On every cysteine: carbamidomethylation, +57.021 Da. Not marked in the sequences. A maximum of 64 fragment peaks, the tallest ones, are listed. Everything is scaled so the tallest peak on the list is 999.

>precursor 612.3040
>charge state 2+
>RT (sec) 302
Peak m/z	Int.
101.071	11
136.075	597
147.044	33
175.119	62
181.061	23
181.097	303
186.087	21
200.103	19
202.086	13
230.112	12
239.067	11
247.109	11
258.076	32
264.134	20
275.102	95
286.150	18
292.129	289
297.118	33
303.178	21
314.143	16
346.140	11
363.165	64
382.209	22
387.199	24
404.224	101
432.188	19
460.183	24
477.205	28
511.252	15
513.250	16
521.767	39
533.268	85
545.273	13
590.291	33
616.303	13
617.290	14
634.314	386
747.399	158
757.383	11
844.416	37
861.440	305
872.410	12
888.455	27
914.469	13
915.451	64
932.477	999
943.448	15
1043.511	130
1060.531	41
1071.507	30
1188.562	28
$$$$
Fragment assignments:
ion	m/z
y8	932.477
imm. Y	136.075
y5	634.314
y7	861.440
b2	292.129
y6	747.399
y9-NH3	1043.511
y3	404.224
b2-NH3	275.102
y4	533.268
y8-NH3	915.451
b3	363.165
y1	175.119
y9	1060.531
y9-H2O²⁺	521.767
y7-NH3	844.416
b5	590.291
b4	477.205
b4-NH3	460.183
y3-NH3	387.199
int. AN	186.087
y2	303.178
a2	264.134
int. QA	200.103
y2-NH3	286.150
int. QAN	314.143
y5-NH3	617.290
y5-H2O	616.303
y8-H2O	914.469
int. TQ	230.112
b3-NH3	346.140
imm. Q	101.071
Rank 1: YQANITETQR, almost certain
Error: -0.6 ppm | Backbone bonds with an ion: 9 of 9 | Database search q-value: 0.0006 | Neutral mass: 1222.593 Da | Order not fixed by the main ion series: none

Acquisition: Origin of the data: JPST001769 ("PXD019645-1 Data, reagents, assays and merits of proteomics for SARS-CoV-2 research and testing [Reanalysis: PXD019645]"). Proteolytic enzyme: trypsin. These spectra were measured on Orbitrap Fusion Lumos.